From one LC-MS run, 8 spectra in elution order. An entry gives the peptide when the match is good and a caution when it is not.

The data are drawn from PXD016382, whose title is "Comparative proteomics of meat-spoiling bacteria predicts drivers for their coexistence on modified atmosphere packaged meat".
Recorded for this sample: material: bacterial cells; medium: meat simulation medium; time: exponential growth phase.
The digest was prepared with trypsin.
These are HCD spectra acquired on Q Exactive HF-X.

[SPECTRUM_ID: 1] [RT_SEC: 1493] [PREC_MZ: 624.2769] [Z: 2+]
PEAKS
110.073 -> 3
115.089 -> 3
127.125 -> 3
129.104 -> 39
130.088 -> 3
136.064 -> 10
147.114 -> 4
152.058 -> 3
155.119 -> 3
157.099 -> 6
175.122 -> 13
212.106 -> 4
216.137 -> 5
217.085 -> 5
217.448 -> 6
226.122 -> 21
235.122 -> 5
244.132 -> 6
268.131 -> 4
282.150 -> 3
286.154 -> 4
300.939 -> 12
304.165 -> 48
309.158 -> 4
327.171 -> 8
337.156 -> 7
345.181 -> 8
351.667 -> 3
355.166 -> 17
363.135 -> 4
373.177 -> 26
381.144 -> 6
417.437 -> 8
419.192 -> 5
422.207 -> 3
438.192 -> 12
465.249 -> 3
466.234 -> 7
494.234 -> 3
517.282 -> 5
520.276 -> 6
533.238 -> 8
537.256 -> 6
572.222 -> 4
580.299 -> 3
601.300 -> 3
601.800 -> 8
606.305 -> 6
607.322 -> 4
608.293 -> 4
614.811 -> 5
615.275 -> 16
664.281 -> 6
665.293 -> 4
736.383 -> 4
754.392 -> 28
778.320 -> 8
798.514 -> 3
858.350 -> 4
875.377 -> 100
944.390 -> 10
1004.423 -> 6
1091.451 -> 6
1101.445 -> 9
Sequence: KS[+27.9949]EPNMNDER
Match probability: 50%
Competing matches: [+27.9949]-KSEPNMNDER 35%
Fragment annotation (best match): y1 (175.122) | internal PN (212.106) | a2 (216.137) | b2-H2O (226.122) | b2 (244.132) | y2-H2O (286.154) | y2 (304.165) | a3 (345.181) | b3-H2O (355.166) | b3 (373.177) | y3 (419.192) | y7 2+ (438.192) | y4 (533.238) | internal PNMND (572.222) | prec-H2O 2+ (615.275) | y5 (664.281) | y6 (778.320) | y7-NH3 (858.350) | y7 (875.377) | b8 (944.390) | y8 (1004.423) | y9-H2O (1101.445)

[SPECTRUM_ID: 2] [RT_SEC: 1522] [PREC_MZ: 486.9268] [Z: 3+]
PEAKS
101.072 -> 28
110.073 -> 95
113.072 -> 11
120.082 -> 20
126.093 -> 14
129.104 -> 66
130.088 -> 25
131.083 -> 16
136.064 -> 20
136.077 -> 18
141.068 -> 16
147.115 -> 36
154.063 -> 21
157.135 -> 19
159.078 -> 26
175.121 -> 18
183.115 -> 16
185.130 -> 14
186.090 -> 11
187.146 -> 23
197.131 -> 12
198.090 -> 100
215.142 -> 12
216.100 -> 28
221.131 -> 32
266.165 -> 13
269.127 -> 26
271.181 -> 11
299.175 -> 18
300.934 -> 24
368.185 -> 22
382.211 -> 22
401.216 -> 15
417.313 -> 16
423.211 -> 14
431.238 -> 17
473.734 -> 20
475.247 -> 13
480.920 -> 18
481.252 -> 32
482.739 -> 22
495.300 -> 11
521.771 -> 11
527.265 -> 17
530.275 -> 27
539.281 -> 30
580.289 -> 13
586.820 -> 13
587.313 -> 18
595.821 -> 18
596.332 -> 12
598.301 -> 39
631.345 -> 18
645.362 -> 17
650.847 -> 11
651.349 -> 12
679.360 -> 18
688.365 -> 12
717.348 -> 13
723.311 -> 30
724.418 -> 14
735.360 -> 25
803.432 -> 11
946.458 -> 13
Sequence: TGGAILT[-18.0106]QHAENHK
Match probability: 75%
Competing matches: T[-18.0106]GGAILTQHAENHK 5%
Fragment annotation (best match): Q immonium (101.072) | H immonium (110.073) | y1-H2O (129.104) | y1-NH3 (130.088) | a2 (131.083) | b2-H2O (141.068) | y1 (147.115) | internal AI-CO (157.135) | b2 (159.078) | internal AI (185.130) | internal GGA (186.090) | internal LT[-18.0106] (197.131) | b3-H2O (198.090) | b3 (216.100) | y2-H2O (266.165) | b4-H2O (269.127) | internal GGAI (299.175) | y6 2+ (368.185) | b5-H2O (382.211) | y7-H2O 2+ (423.211) | b9 2+ (431.238) | y8 2+ (473.734) | prec-H2O 3+ (480.920) | prec-NH3 3+ (481.252) | b6-H2O (495.300) | y4 (527.265) | y9 2+ (530.275) | y5-H2O (580.289) | y10 2+ (586.820) | y5 (598.301) | y12 2+ (650.847) | y12 2+ isotope (651.349) | y13 2+ (679.360) | y6-H2O (717.348) | y6 (735.360) | y8 (946.458)

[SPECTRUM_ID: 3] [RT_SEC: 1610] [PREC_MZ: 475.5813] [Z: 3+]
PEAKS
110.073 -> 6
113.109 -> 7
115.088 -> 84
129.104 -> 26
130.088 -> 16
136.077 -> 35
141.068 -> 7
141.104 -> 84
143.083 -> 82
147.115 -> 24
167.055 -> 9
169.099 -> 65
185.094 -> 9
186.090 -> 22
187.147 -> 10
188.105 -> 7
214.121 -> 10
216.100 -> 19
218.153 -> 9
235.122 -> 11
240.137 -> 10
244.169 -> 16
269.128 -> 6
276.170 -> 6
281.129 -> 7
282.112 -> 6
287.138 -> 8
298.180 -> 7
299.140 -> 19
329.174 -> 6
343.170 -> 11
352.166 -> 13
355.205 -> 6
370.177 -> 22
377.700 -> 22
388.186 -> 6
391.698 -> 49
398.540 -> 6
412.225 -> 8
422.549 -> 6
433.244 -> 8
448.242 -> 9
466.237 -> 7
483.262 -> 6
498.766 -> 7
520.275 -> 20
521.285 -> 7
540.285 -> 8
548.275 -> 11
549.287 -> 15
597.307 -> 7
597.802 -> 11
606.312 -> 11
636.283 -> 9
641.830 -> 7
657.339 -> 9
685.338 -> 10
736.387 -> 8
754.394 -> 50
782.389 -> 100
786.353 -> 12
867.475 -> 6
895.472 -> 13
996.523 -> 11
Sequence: AAANTTLPHS[+27.9949]SGAAK
Match probability: 55%
Competing matches: AAANTT[+27.9949]LPHSSGAAK 10%
Fragment annotation (best match): H immonium (110.073) | a2 (115.088) | y1-H2O (129.104) | y1-NH3 (130.088) | b2 (143.083) | y1 (147.115) | internal AN (186.090) | internal NT-CO (188.105) | b3 (214.121) | internal NT (216.100) | y2 (218.153) | internal PH (235.122) | internal ANT-H2O (269.128) | internal ANT (287.138) | y7 2+ (343.170) | internal ANTT (388.186) | y8 2+ (391.698) | y5 (433.244) | y9 2+ (448.242) | y10 2+ (498.766) | y11-H2O 2+ (540.285) | y6 (548.275) | y11 2+ (549.287) | y12-H2O 2+ (597.307) | y12-NH3 2+ (597.802) | y12 2+ (606.312) | y13 2+ (641.830) | y7 (685.338) | y8 (782.389) | y9 (895.472) | y10 (996.523)

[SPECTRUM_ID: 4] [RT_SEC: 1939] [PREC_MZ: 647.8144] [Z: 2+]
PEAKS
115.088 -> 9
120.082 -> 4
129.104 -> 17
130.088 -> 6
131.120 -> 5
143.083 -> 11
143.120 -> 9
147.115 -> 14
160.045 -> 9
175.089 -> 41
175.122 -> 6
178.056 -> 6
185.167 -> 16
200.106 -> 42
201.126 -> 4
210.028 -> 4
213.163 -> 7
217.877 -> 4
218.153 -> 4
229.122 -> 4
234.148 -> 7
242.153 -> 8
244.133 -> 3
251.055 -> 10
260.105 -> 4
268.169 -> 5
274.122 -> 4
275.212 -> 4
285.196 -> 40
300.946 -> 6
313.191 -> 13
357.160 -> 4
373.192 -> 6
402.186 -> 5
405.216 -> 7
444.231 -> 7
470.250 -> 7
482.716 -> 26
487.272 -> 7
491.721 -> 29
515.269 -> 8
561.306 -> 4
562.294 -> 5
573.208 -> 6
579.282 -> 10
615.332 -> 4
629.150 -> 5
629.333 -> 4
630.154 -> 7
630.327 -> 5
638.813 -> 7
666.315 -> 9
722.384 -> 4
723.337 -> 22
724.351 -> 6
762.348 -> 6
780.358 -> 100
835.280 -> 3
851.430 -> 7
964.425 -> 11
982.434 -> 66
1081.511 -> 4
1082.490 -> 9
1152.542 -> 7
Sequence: AAGLW[+15.9949]GGSSSGNSK
Match probability: 90%
Mods: oxidation on W5
Backbone bonds with an ion: 10 of 13
Residues whose order the peaks leave open: G11-N12
Fragment annotation: a2 (115.088) | y1-H2O (129.104) | y1-NH3 (130.088) | b2 (143.083) | y1 (147.115) | b3 (200.106) | y2 (234.148) | internal AGL (242.153) | internal W[+15.9949]G (260.105) | a4 (285.196) | b4 (313.191) | internal GLW[+15.9949] (373.192) | y4 (405.216) | internal AGLW[+15.9949] (444.231) | y10-H2O 2+ (482.716) | a5 (487.272) | y10 2+ (491.721) | b5 (515.269) | y6 (579.282) | prec-H2O 2+ (638.813) | y7 (666.315) | y8 (723.337) | y9-H2O (762.348) | y9 (780.358) | y10-H2O (964.425) | y10 (982.434) | y12 (1152.542)

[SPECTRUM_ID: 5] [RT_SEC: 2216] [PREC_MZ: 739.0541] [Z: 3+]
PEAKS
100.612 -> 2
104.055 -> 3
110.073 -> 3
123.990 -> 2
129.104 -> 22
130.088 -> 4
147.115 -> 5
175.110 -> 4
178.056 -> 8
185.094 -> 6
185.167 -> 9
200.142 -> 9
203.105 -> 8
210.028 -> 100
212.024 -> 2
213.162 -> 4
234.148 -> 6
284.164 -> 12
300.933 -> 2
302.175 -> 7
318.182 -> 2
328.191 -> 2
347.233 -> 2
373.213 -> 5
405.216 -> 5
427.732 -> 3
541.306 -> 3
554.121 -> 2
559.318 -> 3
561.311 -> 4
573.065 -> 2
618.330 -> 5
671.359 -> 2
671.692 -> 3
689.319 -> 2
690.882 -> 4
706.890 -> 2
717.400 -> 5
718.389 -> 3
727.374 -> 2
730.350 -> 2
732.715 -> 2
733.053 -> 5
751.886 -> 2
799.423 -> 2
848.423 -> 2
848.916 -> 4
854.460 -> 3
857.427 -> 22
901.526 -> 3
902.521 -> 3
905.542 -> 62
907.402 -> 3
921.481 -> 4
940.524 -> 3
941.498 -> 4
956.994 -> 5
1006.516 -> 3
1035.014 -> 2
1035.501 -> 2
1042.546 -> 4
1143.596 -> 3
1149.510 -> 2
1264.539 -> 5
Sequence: TTVAKPDLNMTTSHVNVSGNK with an M+1 precursor
Match probability: 99%
Mods: none
Backbone bonds with an ion: 14 of 20
Residues whose order the peaks leave open: P6-N9, N16-V17, G19-N20
Fragment annotation: M immonium (104.055) | H immonium (110.073) | y1-H2O (129.104) | y1-NH3 (130.088) | y1 (147.115) | a2 (175.110) | b2-H2O (185.094) | b2 (203.105) | b3-H2O (284.164) | b3 (302.175) | y3 (318.182) | b4 (373.213) | y4 (405.216) | y8 2+ (427.732) | y6 (618.330) | y19 3+ (671.359) | y19 3+ isotope (671.692) | y7 (717.400) | prec-H2O 3+ (732.715) | prec-NH3 3+ (733.053) | y16-H2O 2+ (848.423) | y16-NH3 2+ (848.916) | y8 (854.460) | y16 2+ (857.427) | y17 2+ (921.481) | b9 (940.524) | y9 (941.498) | y18 2+ (956.994) | y10 (1042.546) | y11 (1143.596)

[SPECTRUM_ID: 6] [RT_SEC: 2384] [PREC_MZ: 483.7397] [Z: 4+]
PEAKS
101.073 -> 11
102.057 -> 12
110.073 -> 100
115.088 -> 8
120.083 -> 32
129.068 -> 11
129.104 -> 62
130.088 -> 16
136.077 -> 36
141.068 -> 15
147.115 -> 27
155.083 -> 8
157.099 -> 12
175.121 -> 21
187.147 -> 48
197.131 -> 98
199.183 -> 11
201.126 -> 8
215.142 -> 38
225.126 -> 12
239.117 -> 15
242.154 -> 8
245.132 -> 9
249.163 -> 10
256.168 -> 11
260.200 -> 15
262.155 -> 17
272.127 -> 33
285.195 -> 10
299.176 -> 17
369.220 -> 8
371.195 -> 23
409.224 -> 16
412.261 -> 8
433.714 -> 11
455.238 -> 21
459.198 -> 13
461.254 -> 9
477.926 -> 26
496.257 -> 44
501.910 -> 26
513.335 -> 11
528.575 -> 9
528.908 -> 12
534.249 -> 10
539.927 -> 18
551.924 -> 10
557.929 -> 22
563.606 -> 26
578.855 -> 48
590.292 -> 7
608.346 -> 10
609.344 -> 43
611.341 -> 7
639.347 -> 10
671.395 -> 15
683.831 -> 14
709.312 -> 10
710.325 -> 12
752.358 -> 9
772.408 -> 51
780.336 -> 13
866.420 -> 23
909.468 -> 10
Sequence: ELANHDENVHYISFSR with an M+1 precursor
Match probability: 98%
Mods: none
Backbone bonds with an ion: 11 of 15
Residues whose order the peaks leave open: E1-L2, D6-V9
Fragment annotation: a1 (102.057) | H immonium (110.073) | F immonium (120.083) | Y immonium (136.077) | y1 (175.121) | internal IS (201.126) | a2 (215.142) | b2-H2O (225.126) | y2 (262.155) | internal LAN (299.176) | y3 (409.224) | y7 2+ (455.238) | y4 (496.257) | y12 3+ (501.910) | y13 3+ (539.927) | y14 3+ (563.606) | y5 (609.344) | y11 2+ (683.831) | y12 2+ (752.358) | y6 (772.408) | y7 (909.468)

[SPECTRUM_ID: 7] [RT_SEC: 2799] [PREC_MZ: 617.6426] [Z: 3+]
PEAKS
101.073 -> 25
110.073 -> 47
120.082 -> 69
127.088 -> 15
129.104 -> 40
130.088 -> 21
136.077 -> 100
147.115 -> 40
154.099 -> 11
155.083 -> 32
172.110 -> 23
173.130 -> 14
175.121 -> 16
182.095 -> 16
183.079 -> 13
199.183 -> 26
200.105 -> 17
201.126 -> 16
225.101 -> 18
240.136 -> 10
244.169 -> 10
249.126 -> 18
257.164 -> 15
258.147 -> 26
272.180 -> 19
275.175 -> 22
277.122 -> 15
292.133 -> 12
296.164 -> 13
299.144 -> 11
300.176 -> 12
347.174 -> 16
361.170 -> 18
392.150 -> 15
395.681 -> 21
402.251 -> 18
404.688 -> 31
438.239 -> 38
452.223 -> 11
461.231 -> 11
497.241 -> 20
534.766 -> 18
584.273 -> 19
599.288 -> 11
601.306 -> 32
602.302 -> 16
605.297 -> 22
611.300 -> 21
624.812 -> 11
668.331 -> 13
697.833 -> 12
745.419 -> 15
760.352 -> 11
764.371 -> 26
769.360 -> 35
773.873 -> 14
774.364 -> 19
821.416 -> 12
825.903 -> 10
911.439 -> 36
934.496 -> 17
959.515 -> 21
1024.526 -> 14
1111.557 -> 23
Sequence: QALSDSHSIFYYYQK with an M+1 precursor
Match probability: 99%
Mods: none
Backbone bonds with an ion: 12 of 14
Residues whose order the peaks leave open: Q1-A2, S4-D5
Fragment annotation: a1 (101.073) | H immonium (110.073) | F immonium (120.082) | y1-H2O (129.104) | y1-NH3 (130.088) | Y immonium (136.077) | y1 (147.115) | a2 (172.110) | internal LS-CO (173.130) | b2-H2O (182.095) | b2-NH3 (183.079) | b2 (200.105) | internal LS (201.126) | internal SH (225.101) | y2-H2O (257.164) | y2-NH3 (258.147) | y2 (275.175) | internal YQ (292.133) | b3-NH3 (296.164) | b7-H2O 2+ (361.170) | b8-H2O 2+ (404.688) | y3 (438.239) | b9-H2O 2+ (461.231) | b5-H2O (497.241) | b10-H2O 2+ (534.766) | b6-H2O (584.273) | y4 (601.306) | prec-H2O 3+ (611.300) | y9 2+ (624.812) | y10 2+ (668.331) | b12-H2O 2+ (697.833) | y12-H2O 2+ (760.352) | y5 (764.371) | y12 2+ (769.360) | y13 2+ (825.903) | y6 (911.439) | y7 (1024.526) | y8 (1111.557)

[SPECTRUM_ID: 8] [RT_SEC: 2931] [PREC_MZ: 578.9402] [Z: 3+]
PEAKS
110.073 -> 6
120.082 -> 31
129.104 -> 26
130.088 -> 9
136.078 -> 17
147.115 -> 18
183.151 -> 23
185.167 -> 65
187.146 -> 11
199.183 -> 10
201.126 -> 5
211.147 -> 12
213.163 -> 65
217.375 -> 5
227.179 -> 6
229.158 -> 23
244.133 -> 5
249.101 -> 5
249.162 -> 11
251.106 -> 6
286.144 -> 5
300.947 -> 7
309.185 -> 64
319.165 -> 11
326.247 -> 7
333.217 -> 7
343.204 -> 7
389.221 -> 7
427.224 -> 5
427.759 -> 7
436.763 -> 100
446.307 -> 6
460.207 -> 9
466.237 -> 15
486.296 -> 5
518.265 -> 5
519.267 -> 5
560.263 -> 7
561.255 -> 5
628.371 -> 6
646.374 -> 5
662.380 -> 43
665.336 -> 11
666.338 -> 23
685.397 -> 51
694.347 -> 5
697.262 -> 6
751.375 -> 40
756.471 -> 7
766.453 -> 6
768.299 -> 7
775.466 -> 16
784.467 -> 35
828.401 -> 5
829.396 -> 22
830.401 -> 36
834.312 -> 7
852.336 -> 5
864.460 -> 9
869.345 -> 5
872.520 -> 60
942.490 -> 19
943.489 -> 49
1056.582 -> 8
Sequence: QHGDDSGATLGDIFGDK with an M+2 precursor
Match probability: 98%
Mods: none
Backbone bonds with an ion: 8 of 16
Residues whose order the peaks leave open: Q1-G7, D12-I13, G15-D16
Fragment annotation: H immonium (110.073) | F immonium (120.082) | y1-H2O (129.104) | y1-NH3 (130.088) | y1 (147.115) | y2-H2O (244.133) | b2-NH3 (249.101) | y3 (319.165) | y4 (466.237) | y6 (694.347) | b7 (697.262) | y7 (751.375) | b8 (768.299) | b9-NH3 (852.336) | y8 (864.460) | b9 (869.345)